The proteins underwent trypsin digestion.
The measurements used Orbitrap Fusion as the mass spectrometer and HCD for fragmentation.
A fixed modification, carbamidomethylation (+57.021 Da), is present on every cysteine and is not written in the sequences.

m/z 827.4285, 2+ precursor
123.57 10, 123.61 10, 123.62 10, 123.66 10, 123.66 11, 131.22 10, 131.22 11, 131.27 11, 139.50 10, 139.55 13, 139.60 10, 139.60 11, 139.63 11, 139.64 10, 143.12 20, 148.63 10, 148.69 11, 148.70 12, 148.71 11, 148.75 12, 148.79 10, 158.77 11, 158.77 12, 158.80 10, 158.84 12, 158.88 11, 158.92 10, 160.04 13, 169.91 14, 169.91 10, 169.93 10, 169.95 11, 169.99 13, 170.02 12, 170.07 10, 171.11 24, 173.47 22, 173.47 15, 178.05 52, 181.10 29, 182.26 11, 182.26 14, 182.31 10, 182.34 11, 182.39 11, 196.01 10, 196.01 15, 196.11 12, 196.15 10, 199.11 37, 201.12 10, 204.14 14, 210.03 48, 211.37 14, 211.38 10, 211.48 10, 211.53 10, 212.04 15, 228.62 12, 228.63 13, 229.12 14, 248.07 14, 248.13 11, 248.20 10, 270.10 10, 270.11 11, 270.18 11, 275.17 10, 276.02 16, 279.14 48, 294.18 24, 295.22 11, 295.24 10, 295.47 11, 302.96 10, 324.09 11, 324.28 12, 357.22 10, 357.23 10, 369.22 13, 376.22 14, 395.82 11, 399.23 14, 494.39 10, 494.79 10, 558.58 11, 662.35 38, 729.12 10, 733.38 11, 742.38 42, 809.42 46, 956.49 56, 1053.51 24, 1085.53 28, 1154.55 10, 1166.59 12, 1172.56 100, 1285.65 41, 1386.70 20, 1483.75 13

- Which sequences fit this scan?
  GIPTISEFFGTQTAGK [confident, 99%]

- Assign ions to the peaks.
  y2 (204.14) | y3 (275.17) | y4 (376.22) | y7 (662.35) | y8 (809.42) | y9 (956.49) | y10 (1085.53) | y11 (1172.56) | y12 (1285.65) | y13 (1386.70) | y14 (1483.75) | y14++ (742.38) | b2 (171.11) | b4 (369.22) | y11-H2O (1154.55) | y14-H2O++ (733.38) | a2 (143.12) | internal-PTIS (399.23)

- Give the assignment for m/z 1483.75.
  The ion y14 gives the peak at m/z 1483.75; it corresponds to the last 14 residues (PTISEFFGTQTAGK), charge 1+.

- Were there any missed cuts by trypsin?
  Zero missed sites.